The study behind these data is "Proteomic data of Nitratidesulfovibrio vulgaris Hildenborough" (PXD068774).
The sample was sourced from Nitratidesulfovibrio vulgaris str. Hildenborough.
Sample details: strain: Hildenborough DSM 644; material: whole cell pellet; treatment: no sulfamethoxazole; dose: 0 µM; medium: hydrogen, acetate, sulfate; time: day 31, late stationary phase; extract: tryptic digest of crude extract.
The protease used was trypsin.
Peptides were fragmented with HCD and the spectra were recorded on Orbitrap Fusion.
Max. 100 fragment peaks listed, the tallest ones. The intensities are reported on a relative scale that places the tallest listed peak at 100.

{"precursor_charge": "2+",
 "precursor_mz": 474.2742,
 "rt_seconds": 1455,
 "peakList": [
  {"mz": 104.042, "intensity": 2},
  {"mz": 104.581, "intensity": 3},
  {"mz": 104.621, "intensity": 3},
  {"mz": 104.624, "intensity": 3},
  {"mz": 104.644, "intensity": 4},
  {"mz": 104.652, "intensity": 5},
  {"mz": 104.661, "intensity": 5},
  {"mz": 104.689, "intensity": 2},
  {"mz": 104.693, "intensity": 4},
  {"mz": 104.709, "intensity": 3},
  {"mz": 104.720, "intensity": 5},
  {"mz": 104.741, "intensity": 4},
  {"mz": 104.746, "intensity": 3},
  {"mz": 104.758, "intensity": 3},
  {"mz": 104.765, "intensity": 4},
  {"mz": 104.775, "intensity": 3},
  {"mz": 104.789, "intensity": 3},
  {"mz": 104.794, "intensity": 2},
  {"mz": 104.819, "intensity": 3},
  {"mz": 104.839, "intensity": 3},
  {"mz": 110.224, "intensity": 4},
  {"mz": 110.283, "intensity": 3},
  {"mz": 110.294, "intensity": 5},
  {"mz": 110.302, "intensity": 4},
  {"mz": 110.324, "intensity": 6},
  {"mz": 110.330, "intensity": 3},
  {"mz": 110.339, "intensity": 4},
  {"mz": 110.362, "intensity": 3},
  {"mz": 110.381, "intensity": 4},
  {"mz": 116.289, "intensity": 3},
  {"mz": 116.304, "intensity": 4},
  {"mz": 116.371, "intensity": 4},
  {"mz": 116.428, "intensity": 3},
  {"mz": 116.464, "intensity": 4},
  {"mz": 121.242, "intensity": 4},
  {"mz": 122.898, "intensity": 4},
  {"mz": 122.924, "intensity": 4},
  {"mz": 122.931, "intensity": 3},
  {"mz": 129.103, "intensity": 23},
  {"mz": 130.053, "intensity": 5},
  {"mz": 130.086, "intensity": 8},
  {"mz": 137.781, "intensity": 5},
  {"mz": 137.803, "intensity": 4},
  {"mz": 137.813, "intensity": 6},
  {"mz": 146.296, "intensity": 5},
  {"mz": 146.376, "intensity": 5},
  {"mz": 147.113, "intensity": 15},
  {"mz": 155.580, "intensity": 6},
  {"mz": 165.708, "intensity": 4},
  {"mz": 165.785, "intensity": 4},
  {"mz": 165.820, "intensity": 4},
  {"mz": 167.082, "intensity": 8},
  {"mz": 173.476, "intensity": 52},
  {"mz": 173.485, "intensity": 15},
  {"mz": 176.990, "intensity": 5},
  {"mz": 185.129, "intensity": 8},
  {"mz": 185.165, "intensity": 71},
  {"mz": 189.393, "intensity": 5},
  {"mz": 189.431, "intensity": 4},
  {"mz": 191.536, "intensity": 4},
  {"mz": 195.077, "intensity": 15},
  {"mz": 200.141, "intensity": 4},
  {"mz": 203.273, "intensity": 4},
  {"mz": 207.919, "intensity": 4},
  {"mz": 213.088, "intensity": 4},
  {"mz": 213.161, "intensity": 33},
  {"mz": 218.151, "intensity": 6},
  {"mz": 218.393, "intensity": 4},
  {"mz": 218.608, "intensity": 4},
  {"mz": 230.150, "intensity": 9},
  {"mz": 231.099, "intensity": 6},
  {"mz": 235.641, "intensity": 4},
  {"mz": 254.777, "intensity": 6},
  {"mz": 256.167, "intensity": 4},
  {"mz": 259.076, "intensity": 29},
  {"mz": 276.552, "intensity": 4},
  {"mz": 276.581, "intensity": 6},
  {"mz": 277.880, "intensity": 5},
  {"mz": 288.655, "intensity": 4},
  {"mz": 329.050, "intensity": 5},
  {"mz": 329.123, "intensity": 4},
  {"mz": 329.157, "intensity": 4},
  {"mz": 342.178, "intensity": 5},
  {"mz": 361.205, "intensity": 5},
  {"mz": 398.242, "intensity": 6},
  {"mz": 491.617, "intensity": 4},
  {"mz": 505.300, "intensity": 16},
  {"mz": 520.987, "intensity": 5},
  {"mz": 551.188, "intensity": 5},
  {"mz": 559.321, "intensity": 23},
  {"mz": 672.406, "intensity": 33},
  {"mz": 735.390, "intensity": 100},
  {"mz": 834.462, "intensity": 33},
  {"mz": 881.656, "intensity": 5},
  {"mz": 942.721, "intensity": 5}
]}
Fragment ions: [(147.11, "y1 +K"), (505.30, "y4 +ETK"), (735.39, "y6 +TE"), (834.46, "y7 +V"), (213.16, "b2 +IV"), (129.10, "y1-H2O"), (130.09, "y1-NH3"), (185.17, "a2")]
ID: IVTEETKK
Conf.: 0.85
Chemical formula: C41H74N10O15
Intensity explained: 37%
From protein: Ketol-acid reductoisomerase (NADP(+)) (ilvC, Q72CA6)
Taxon: Nitratidesulfovibrio vulgaris
Measured neutral mass: 946.534 Da
Order not fixed by the main ion series: T3-E4, E5-K7